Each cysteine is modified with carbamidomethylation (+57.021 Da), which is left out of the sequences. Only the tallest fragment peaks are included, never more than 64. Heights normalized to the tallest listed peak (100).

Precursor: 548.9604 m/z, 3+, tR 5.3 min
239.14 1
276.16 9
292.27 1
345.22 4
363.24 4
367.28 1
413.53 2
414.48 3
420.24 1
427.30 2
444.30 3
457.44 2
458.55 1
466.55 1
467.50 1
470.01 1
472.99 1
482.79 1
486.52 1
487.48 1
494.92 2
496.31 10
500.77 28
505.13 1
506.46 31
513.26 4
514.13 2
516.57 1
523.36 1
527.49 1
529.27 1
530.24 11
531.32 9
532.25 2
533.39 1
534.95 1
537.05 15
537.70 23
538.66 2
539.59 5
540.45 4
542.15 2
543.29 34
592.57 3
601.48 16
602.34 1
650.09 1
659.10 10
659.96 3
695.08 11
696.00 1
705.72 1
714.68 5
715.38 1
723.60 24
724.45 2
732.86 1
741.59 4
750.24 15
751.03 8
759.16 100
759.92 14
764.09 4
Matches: {"KAEDEVQRERVSAK": 0.99}
Modifications: none | Formula: C67H117N23O25 | Theoretical neutral mass: 1643.8591 Da | Mass error: +0.2 ppm | Bonds covered: 6 of 13 | Observed mass: 1643.859 Da
Peak labels:
  345.22 y6++
  537.05 y9++
  601.48 y10++
  659.10 y11++
  723.60 y12++
  759.16 y13++
  506.46 y13+++
  444.30 b4
  750.24 b13++ or y13-H2O++

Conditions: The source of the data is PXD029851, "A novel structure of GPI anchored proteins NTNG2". The sample derives from Homo sapiens. Sample details: strain: Expi293F; material: purified protein from PI-PLC-released cell supernatant; genotype: transient expression of HA-NTNG2; extract: HA affinity purification, in-gel chymotrypsin digest. The protein sample was treated with chymotrypsin for digestion. The instrument used was LTQ Orbitrap Velos. Fragment masses are of low resolution, good to about 0.5 m/z.